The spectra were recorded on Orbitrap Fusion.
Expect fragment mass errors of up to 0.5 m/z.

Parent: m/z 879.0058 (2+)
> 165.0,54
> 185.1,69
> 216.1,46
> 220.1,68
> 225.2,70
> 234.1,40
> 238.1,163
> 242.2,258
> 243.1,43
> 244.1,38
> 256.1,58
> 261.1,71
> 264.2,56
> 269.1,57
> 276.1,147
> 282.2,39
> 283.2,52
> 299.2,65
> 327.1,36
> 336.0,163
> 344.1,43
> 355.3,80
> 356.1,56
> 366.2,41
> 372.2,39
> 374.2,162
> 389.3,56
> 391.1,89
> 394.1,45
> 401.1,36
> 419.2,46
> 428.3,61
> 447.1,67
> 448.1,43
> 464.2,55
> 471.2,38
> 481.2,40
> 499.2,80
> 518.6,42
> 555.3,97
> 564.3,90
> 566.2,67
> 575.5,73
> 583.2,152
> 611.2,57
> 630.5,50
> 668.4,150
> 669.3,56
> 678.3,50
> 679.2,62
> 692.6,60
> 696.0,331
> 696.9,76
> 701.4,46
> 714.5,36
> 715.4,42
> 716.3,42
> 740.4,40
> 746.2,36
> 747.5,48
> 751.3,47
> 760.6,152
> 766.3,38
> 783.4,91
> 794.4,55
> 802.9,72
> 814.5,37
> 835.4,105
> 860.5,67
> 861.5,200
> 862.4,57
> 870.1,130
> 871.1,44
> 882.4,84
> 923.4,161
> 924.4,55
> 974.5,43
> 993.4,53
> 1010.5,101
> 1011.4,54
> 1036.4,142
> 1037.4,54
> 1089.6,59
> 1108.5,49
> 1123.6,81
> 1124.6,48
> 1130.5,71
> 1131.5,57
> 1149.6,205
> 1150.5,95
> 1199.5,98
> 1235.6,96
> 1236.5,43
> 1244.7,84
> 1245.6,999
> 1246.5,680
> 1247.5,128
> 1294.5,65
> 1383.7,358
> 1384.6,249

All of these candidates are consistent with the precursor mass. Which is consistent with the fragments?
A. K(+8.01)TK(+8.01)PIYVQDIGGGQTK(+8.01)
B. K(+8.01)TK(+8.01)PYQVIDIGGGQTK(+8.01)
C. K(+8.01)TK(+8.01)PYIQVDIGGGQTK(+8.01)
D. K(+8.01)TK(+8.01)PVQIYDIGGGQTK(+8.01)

Select C (K(+8.01)TK(+8.01)PYIQVDIGGGQTK(+8.01)).

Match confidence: 0.99
Peak labels:
  1383.7 y13
  1384.6 y13 iso1
  238.1 b2
  374.2 b3
  760.6 y14²⁺
  668.4 y7
  870.1 parent-H2O²⁺
  1010.5 y10
  555.3 y6
  783.4 y8
  882.4 y9
  1123.6 y11
  220.1 b2-H2O
  1089.6 b9
  256.1 y2
  669.3 y7 iso1
  1011.4 y10 iso1
  993.4 y10-NH3
  1124.6 y11 iso1
  747.5 b6
  974.5 b8
  366.2 y3-H2O
  481.2 y5-NH3
  471.2 b4